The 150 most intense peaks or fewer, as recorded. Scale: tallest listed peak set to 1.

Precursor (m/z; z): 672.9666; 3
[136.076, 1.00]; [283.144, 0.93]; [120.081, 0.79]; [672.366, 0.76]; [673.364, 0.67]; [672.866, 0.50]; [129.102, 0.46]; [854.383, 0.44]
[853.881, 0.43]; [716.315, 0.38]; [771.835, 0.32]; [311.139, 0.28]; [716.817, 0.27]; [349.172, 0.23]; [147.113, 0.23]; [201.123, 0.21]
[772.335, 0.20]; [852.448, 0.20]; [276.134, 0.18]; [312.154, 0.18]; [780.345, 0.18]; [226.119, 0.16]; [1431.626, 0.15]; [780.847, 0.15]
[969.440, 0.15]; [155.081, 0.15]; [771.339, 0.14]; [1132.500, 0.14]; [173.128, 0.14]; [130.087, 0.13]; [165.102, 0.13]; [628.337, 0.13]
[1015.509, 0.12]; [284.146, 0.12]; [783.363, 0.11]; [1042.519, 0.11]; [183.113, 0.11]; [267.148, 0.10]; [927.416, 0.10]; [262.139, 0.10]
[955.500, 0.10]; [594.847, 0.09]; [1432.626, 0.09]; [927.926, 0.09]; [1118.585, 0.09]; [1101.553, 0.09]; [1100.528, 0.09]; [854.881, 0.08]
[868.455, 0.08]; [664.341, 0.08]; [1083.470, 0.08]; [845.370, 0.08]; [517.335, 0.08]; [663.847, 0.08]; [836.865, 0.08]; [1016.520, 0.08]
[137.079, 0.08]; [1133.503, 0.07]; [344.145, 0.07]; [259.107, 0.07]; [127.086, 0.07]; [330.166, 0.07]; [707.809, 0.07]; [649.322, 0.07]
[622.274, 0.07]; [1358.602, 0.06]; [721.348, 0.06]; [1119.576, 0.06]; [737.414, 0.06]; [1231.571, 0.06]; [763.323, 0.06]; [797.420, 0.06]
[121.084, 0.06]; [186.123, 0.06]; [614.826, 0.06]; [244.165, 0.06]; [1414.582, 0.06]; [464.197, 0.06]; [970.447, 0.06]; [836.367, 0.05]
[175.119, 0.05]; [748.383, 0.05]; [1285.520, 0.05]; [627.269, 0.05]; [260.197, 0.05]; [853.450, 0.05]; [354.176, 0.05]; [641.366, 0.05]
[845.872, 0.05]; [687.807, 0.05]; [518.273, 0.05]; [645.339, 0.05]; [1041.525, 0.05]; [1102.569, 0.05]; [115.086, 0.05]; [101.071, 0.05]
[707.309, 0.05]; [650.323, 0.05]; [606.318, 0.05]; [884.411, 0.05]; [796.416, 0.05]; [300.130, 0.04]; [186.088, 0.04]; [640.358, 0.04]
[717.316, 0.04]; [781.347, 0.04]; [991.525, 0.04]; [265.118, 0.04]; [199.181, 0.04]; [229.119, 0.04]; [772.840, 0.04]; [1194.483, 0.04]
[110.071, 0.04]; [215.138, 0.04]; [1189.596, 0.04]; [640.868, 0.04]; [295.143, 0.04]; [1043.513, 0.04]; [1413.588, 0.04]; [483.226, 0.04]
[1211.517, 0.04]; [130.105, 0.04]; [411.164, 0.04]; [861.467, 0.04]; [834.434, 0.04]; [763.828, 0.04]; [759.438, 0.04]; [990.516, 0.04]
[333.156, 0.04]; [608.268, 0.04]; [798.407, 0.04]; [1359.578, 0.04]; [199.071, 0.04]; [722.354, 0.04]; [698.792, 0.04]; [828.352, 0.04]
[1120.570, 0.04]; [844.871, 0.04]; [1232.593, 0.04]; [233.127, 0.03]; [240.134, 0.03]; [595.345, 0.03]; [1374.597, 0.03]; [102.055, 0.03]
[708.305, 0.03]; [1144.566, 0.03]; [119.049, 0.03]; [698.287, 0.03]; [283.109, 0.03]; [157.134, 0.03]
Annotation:
101.071	immonium Q
120.081	immonium F
121.084	immonium F 13C
129.102	y1-H2O+
130.087	y1-NH3+
130.105	y1-H2O+ 13C
136.076	immonium Y
137.079	immonium Y 13C
147.113	y1+
186.088	int. QG
262.139	y2+
267.148	int. FF-CO
276.134	int. FQ
283.144	a2+
284.146	a2+ 13C
295.143	int. FF
300.130	int. QGN
311.139	b2+
333.156	int. FQG
349.172	y3+
464.197	y4+
622.274	y9-NH3++
687.807	y10++
707.309	y11-H2O++
707.809	y11-NH3++
708.305	y11-NH3++ 13C
716.315	y11++
716.817	y11++ 13C
717.316	y11++ 13C2
771.339	y12-H2O++
771.835	y12-NH3++
772.335	y12-NH3++ 13C
772.840	y12-NH3++ 13C2
780.345	y12++
780.847	y12++ 13C
781.347	y12++ 13C2
783.363	y6+
844.871	y13-H2O++
845.370	y13-NH3++
845.872	y13-NH3++ 13C
853.881	y13++
854.383	y13++ 13C
854.881	y13++ 13C2
927.416	y14++
927.926	y14++ 13C
969.440	y7+
970.447	y7+ 13C
1132.500	y8+
1133.503	y8+ 13C
1374.597	y10+
1431.626	y11+
1432.626	y11+ 13C
Interpretation: YFFQGNQYWRYDSDK (very high, 99%)
Modified residues: none
Calculated monoisotopic mass: 2015.8802 Da
Residues whose order the peaks leave open: N6-Q7, R10-Y11

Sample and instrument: Conditions of this sample: run type: standard. Fragmentation technique: HCD. The sample consists of synthetic peptides.